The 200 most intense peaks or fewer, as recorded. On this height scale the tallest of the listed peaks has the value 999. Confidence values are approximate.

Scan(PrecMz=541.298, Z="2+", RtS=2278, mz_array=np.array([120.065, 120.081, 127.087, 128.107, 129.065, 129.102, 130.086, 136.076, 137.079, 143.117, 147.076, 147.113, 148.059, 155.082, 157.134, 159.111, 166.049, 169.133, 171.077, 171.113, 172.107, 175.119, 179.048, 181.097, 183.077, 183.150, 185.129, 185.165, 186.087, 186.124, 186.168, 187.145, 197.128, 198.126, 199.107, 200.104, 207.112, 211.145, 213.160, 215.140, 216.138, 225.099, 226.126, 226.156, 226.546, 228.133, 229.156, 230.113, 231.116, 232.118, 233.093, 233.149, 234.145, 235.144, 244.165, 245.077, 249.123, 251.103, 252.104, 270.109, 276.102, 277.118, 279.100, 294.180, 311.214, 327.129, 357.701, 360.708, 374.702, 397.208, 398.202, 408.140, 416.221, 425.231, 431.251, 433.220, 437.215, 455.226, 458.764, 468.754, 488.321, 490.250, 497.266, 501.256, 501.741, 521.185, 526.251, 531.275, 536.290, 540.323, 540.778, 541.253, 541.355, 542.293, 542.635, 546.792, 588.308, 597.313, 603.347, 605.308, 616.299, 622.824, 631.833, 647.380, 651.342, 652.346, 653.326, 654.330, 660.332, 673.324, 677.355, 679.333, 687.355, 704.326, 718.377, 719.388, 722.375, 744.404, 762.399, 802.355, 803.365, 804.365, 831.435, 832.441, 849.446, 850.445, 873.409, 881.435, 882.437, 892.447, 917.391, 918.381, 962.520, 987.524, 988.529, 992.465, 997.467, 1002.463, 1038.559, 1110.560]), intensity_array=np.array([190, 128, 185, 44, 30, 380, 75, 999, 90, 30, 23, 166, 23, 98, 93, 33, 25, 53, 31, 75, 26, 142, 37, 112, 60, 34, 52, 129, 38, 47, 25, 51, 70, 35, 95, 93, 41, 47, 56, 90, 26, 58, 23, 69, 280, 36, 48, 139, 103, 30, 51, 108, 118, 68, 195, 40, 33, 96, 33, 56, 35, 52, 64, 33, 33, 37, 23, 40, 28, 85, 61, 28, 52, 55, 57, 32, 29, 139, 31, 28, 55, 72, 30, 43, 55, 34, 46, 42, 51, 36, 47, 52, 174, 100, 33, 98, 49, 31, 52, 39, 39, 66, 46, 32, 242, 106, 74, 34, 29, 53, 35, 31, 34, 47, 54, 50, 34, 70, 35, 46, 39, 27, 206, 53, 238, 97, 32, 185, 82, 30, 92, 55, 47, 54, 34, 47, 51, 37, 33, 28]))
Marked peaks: y1 (120.065) | a2 (127.087) | b2 (155.082) | y2-H2O (215.140) | y2 (233.149) | b3 (270.109) | PVP internal (294.180) | b4 (327.129) | b8++ (374.702) | PDGK internal (398.202) | b9-H2O++ (416.221) | b9++ (425.231) | y4 (431.251) | b5-H2O (437.215) | b5 (455.226) | b7 (651.342) | b7 13C (652.346) | b9-H2O (831.435) | b9-H2O 13C (832.441) | b9 (849.446) | b9 13C (850.445)
Proposed peptide: GPDGKPVPTLT
Conf.: secure
Molecular formula: C48H80N12O16
Matched intensity: 21%
Bonds covered: 8 of 10
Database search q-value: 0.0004
Protein match: ABC transporter substrate-binding protein (CBS1_04840, A0ABX5QRL8)
Residues: 430-440
Taxon: Fervidobacterium changbaicum
Neutral mass: 1080.581 Da
Termini: one end was not made by the enzyme
Stretches of unproven order: G1-P2, P6-V7

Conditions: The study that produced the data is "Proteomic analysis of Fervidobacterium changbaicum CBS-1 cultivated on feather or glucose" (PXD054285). Source organism: Fervidobacterium changbaicum. The sample: strain: CBS-1; genome: CP026721. The proteins were cleaved with trypsin. MS/MS acquired on Orbitrap Exploris 480.